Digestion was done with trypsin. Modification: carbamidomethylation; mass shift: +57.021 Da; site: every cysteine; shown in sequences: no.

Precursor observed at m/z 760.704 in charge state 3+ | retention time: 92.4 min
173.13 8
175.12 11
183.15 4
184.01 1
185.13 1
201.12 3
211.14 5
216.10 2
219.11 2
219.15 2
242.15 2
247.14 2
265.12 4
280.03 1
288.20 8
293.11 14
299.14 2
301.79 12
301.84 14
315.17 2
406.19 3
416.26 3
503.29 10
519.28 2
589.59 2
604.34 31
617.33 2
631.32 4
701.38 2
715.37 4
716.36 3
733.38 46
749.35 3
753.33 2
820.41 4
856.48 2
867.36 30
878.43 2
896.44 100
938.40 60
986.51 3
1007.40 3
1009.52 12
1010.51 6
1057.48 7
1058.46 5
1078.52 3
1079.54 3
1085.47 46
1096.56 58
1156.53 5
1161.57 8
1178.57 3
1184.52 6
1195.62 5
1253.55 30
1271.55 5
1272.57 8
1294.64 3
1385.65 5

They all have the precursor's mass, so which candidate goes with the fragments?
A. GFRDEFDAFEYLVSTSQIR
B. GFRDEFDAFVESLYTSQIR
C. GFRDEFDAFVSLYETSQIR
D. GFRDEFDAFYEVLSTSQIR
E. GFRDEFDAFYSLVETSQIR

Candidate C: GFRDEFDAFVSLYETSQIR. b and y ions matched to peaks: 9 for A, 11 for B, 15 for C, 9 for D and 10 for E.

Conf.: 0.99
Fragment ions:
y1 175.12
int SL 201.12
int SQ 216.10
int AF 219.11
int FV-CO 219.15
int QI 242.15
int FV 247.14
int YE-CO 265.12
y2 288.20
int YE 293.11
int LYE 406.19
y3 416.26
y4 503.29
y5 604.34
y6-H2O 715.37
y6-NH3 716.36
y6 733.38
b7 867.36
y7-H2O 878.43
y7 896.44
b8 938.40
y8 1009.52
y9-NH3 1079.54
b9 1085.47
y9 1096.56
a10 1156.53
b10 1184.52
y10 1195.62
b11-H2O 1253.55
b11 1271.55